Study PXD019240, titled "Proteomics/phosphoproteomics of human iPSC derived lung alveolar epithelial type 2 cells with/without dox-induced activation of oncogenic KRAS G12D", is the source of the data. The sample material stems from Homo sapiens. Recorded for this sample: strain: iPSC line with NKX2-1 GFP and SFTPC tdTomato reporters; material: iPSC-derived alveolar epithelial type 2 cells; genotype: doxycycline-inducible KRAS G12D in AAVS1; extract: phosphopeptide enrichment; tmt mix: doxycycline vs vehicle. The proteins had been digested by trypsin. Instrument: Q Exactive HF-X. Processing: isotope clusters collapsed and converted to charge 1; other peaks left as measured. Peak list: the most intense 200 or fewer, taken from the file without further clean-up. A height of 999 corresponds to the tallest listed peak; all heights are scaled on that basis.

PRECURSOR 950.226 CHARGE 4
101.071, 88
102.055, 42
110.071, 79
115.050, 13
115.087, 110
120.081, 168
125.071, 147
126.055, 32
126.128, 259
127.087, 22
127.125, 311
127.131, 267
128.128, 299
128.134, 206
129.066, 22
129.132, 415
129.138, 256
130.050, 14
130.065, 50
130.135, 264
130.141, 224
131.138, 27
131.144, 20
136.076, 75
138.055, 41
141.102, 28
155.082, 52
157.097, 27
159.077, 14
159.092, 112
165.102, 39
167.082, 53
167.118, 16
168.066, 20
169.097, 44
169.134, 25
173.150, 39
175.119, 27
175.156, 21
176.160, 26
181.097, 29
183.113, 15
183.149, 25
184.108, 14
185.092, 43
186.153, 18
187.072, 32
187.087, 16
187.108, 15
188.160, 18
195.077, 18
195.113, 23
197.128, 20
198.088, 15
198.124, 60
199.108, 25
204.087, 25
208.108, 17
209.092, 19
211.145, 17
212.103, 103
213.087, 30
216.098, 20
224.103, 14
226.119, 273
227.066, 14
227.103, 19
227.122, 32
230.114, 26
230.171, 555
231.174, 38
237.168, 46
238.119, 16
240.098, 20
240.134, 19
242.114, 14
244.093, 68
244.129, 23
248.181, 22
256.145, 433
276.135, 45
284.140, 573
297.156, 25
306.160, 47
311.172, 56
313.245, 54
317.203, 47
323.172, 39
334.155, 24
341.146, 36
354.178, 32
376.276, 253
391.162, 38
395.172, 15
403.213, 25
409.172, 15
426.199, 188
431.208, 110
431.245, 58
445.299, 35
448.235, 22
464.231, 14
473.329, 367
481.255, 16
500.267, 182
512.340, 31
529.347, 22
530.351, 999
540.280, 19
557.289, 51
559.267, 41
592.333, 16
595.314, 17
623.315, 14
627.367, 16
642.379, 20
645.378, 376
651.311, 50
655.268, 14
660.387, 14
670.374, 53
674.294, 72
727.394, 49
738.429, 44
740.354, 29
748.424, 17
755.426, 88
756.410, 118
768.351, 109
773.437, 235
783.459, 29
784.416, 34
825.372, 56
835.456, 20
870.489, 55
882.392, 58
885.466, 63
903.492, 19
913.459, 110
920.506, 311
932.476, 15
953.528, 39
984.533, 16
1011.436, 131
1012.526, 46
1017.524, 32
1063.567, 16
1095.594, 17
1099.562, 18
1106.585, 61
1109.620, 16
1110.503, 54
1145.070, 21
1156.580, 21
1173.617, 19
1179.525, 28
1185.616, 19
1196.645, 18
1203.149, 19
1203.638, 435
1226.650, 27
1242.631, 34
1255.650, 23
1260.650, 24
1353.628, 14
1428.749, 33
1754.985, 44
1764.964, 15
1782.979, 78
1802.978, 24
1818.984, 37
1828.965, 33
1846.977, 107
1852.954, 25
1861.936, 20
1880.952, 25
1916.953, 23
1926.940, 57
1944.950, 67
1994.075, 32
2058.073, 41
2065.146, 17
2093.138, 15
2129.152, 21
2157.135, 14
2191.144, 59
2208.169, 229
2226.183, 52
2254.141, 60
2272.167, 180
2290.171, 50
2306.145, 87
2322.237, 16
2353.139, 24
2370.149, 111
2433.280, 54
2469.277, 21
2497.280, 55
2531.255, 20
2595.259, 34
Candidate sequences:
#1 [TMT6plex]-SNS[Phospho]GLGGEVSGVM[Oxidation]SK[TMT6plex]PNVDPQPWFQDGPK[TMT6plex] - almost certain
Monoisotopic mass: 3796.8740 Da | Intensity explained: 79% | Cleavages seen: 19 of 28 | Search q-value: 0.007 | Residues whose order the peaks leave open: S3-G4, S10-V12, M13-K15, P16-D19, P20-Q21
Ions assigned:
y3 530.351
int(PW) 284.140
whole tag 230.171
y8 1203.638
int(PW-CO) 256.145
tag reporter 129.132
y4 645.378
y2 473.329
tag reporter 127.125
y6 920.506
tag reporter 128.128
int(PQ) 226.119
tag reporter 127.131
tag reporter 130.135
tag reporter 126.128
tag reporter 129.138
y1 376.276
y5 773.437
tag reporter 130.141
tag reporter 128.134
int(PNVD) 426.199
b3-H3PO4 500.267
b19-H3PO4 2272.167
immonium F 120.081
b8 1011.436
y5-NH3 756.410
immonium W 159.092
b19 2370.149
int(PWF) 431.208
b8-H3PO4 913.459
b5 768.351
b15-H3PO4 1846.977
int(PN) 212.103
immonium Q 101.071
y5-H2O 755.426
b19-CH4SO 2306.145
int(PWFQD) 674.294
int(QD) 244.093
b15 1944.950
y7 1106.585
int(PQ-CO) 198.124
b2 431.245
b7 882.392
b15-H2O 1926.940
b6 825.372
int(PNV) 311.172
b21-H3PO4 2497.280
b9 1110.503
b5-H3PO4 670.374
int(GP) 155.082
b4-H3PO4 557.289
int(PNVDPQ) 651.311
b6-H3PO4 727.394
b1 317.203
int(WF-CO) 306.160
b9-H3PO4 1012.526
y2++ 237.168
int(FQ) 276.135
int(VS-H2O) 169.097
int(DP-CO) 185.092
immonium E 102.055
b17-H3PO4 2058.073
int(QPWF) 559.267
int(PQP) 323.172
int(FQD) 391.162
whole tag 13C 231.174
int(DPQ) 341.146
int(SK[TMT6plex]) 445.299
b21 2595.259
b7-H3PO4 784.416
y10 1428.749
int(PQ) 13C 227.122
int(GE) 187.072
y3-H2O 512.340
int(DP) 213.087
a5 740.354
b10-H2O 1179.525
int(GV) 157.097
tag reporter 131.138
b15-CH4SO 1880.952
int(WF) 334.155
b12-H3PO4 1255.650
a15 1916.953
int(VSG) 244.129
int(GP-CO) 127.087
b11-H3PO4 1156.580
tag reporter 131.144
int(QD-CO) 216.098
b21-CH4SO 2531.255
b10-H3PO4 1099.562
int(M[Oxidation]SK[TMT6plex]) 592.333
y4-H2O 627.367
int(VS) 187.108
b4 655.268
b12 1353.628
int(PN-CO) 184.108
b18-H3PO4 2157.135
int(GE-CO) 159.077
int(GG) 115.050